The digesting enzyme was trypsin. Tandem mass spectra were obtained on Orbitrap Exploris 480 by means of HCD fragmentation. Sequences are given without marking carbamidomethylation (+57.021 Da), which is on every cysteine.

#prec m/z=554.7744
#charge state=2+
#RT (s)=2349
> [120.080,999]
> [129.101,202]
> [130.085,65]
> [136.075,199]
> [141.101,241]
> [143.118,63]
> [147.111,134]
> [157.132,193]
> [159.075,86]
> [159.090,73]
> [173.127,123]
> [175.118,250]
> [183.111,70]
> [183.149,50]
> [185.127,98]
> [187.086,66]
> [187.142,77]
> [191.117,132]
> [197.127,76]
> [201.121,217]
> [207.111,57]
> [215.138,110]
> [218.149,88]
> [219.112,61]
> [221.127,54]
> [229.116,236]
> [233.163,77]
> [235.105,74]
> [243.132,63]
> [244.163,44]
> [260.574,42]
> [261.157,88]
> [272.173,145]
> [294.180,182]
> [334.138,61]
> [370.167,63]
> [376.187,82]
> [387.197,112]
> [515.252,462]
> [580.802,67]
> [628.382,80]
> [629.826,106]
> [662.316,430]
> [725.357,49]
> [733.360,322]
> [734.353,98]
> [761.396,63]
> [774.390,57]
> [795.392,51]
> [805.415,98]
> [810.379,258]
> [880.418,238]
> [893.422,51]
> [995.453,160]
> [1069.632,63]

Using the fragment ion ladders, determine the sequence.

The precursor at m/z 554.7744 with charge 2+ has a neutral mass of 1107.534 Da.

The y series is read from the C-terminus and starts from water plus a proton (19.018):
y1 175.118: +156.100 = R
y3 387.197: +212.079 = a gap consistent with D + P
y? 515.252: +128.055 = a gap consistent with Q, or A + G
y? 662.316: +147.064 = F
y? 733.360: +71.044 = A
y? 880.418: +147.058 = F
y? 995.453: +115.035 = D
What is left from the last y ion to MH+: 113.09 = L/I

From the N-terminus, the b series, with one proton (1.007) as its origin:
b2 229.116: +228.109 = a gap consistent with D + L/I, or E + V, or M + P
b3 376.187: +147.071 = F

These singly charged ions give only part of the sequence: LDFAF<gap 128.055><gap 212.079>R. I and L are not distinguished.

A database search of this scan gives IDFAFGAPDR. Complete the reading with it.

- GA: calculated 128.059, observed 128.055
- PD: calculated 212.080, observed 212.079
The peptide's calculated mass is 1107.535 Da.

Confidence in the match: 0.99
Assignments: 120.080 (immonium F); 515.252 (y5); 662.316 (y6); 733.360 (y7); 175.118 (y1); 880.418 (y8); 229.116 (b2); 201.121 (a2); 995.453 (y9); 191.117 (internal-FA-CO); 387.197 (y3); 376.187 (b3); 370.167 (y3-NH3); 334.138 (internal-DFA); 219.112 (internal-FA)